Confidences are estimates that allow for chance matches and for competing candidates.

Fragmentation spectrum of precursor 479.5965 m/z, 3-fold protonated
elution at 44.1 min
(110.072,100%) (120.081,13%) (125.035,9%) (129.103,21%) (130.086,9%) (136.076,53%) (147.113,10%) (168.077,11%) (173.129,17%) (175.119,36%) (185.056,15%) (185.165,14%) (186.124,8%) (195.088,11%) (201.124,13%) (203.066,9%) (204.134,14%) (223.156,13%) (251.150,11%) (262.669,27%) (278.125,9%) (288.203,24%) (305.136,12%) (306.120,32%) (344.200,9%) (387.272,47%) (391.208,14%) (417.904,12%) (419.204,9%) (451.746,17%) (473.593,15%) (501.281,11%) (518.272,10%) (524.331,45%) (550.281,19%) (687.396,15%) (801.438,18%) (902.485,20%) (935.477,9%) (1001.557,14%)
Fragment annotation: imm. H at 110.072 | imm. Y at 136.076 | b2-H2O+ at 168.077 | internal VT-CO at 173.129 | y1+ at 175.119 | internal GH at 195.088 | internal VT at 201.124 | internal HI-CO at 223.156 | internal HI at 251.150 | y4++ at 262.669 | y2+ at 288.203 | b3-H2O+ at 305.136 | b3-NH3+ at 306.120 | y5++ at 344.200 | y3+ at 387.272 | y10+++ at 417.904 | b4-NH3+ at 419.204 | y7++ at 451.746 | parent-H2O+++ at 473.593 | y8++ at 501.281 | b5-NH3+ at 518.272 | y4+ at 524.331 | y5+ at 687.396 | y6+ at 801.438 | y7+ at 902.485 | y8+ at 1001.557
Sequence: QGHIVTNYHVIR
Posterior probability: 99%
Formula: C64H101N21O17 | Calculated mass: 1435.7684 Da | Error: -0.5 ppm | Bond coverage: 9 of 11 | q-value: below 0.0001 | Stretches of unproven order: Q1-G2, H3-I4

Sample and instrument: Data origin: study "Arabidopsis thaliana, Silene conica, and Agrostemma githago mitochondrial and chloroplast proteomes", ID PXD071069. Percoll-gradient chloroplasts from rosette leaves; lysis with PreOmics iST buffer, S-trap trypsin digestion; nanoLC (EASY-nLC 1200, Aurora 25 cm C18, 160 min gradient) on Q Exactive HF, positive ESI, data-dependent top-12 MS/MS; label-free quantification. Recorded for this sample: organism: Arabidopsis thaliana; strain: Col-0; material: purified chloroplasts from rosette leaves; time: about 9 weeks after sowing; medium: potting mix, short day (10 h light); extract: PreOmics iST lysis, S-trap tryptic digest. Digestion of the proteins employed trypsin. The instrument was Q Exactive HF, and the fragmentation method was HCD.